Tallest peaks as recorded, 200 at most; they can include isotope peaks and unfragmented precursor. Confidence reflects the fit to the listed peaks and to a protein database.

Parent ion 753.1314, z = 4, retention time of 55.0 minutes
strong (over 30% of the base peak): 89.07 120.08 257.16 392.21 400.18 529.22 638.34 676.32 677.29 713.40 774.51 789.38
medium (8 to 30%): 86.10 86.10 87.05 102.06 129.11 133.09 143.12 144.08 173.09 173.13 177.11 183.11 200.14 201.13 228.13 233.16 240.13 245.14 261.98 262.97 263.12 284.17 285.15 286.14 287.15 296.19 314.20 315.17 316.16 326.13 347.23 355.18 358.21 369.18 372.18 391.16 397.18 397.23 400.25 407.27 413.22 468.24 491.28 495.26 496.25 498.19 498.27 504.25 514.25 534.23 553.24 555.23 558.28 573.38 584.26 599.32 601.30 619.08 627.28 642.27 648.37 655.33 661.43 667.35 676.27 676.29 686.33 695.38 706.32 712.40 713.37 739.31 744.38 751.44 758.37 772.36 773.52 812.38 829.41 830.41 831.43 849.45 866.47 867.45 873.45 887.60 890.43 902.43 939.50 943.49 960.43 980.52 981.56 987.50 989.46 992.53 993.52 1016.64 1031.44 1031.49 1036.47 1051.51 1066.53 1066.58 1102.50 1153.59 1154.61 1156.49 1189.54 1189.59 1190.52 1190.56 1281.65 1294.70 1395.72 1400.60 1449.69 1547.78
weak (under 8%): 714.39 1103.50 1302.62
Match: (+57.02)-IDNEFIINPSTSLLNQSSLDLFVSGTK
Conf.: tentative
Fragment ions:
m/z 392.21: y4
m/z 491.28: y5
m/z 638.34: y6
m/z 751.44: y7
m/z 866.47: y8
m/z 1066.58: y10
m/z 1281.65: y12
m/z 1395.72: y13
m/z 286.14: b2
m/z 400.18: b3
m/z 529.22: b4
m/z 676.29: b5
m/z 789.38: b6
m/z 849.45: y8-NH3
m/z 772.36: b6-NH3
m/z 372.18: a3
m/z 86.10: imm. L/I
m/z 120.08: imm. F

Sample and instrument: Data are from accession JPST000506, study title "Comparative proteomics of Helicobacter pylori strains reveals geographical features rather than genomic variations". The enzyme used for digestion was trypsin.